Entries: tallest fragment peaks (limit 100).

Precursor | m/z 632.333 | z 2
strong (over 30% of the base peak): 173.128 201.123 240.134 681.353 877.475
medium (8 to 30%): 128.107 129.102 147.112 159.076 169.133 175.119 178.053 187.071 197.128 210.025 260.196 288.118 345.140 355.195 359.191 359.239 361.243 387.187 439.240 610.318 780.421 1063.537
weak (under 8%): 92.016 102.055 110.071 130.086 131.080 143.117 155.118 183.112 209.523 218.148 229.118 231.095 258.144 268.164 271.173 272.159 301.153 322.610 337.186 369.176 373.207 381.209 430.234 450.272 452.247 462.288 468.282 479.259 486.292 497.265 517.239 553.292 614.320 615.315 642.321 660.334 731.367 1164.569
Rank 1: VTGEPVAGTAYAK
Posterior probability: 99%
Mods: none
Molecular formula: C56H90N14O19
Theoretical neutral mass: 1262.6507 Da
Assignments: 102.06 = E immonium | 129.10 = y1-H2O | 130.09 = y1-NH3 | 131.08 = TG-CO internal | 147.11 = y1 | 159.08 = TG internal | 169.13 = PV-CO internal | 173.13 = a2 | 183.11 = b2-H2O | 187.07 = GE internal | 197.13 = PV internal | 201.12 = b2 | 218.15 = y2 | 240.13 = b3-H2O | 258.14 = b3 | 268.16 = PVA internal | 288.12 = TGE internal | 359.19 = a4 | 369.18 = b4-H2O | 381.21 = y3 | 387.19 = b4 | 430.23 = y9-H2O++ | 439.24 = y9++ | 452.25 = y4 | 553.29 = y5 | 610.32 = y6 | 681.35 = y7 | 780.42 = y8 | 877.48 = y9 | 1063.54 = y11 | 1164.57 = y12

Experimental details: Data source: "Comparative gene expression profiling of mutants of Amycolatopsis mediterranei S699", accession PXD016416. This one is from Amycolatopsis mediterranei S699. Recorded for this sample: material: cells. Digestion protease: trypsin. Instrument used: Q Exactive.